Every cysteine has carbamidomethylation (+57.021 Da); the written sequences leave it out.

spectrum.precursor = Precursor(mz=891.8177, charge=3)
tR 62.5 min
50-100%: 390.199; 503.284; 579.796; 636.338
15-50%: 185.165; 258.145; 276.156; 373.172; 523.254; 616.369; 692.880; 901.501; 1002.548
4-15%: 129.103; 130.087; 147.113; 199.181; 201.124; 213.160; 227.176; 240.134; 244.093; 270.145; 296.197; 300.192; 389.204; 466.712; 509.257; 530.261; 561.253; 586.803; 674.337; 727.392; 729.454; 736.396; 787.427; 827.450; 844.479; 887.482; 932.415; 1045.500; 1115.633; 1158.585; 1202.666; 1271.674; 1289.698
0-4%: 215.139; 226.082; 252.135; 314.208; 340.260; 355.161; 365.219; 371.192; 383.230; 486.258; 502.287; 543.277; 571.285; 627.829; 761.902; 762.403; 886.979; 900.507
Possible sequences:
- IVSDQNM[+15.9949]QILLLSSLTGDLLLNEK 99%
Chemical formula: C116H201N29O40S
Precursor error: +0.2 ppm
Intensity explained: 60%
Cleavages seen: 19 of 23
Protein: Protocadherin beta-7 (PCDHB7, Q9Y5E2)
Location: 66-89
Organism: Homo sapiens
Measured neutral mass: 2672.431 Da
Fragment assignments:
- y(1), 147.113
- y(2), 276.156
- y(3), 390.199
- y(4), 503.284
- y(5), 616.369
- y(6), 729.454
- y(7), 844.479
- y(8), 901.501
- y(9), 1002.548
- y(10), 1115.633
- y(11), 1202.666
- y(12), 1289.698
- b(2), 213.160
- b(3), 300.192
- b(5), 543.277
- b(8), 932.415
- b(9), 1045.500
- b(10), 1158.585
- b(11), 1271.674
- y(1)-H2O, 129.103
- y(1)-NH3, 130.087
- y(2)-H2O, 258.145
- y(3)-NH3, 373.172
- y(4)-NH3, 486.258
- y(7)-NH3, 827.450
- a(2), 185.165
- int IL-CO, 199.181
- int LS, 201.124
- int LT, 215.139
- int IL, 227.176
- int DQ, 244.093
- int LLS-H2O, 296.197
- int LLS, 314.208
- int ILL, 340.260
- int SSLT, 389.204

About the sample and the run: This one is from Homo sapiens. Digestion protease: trypsin. For these spectra the fragmentation method was HCD.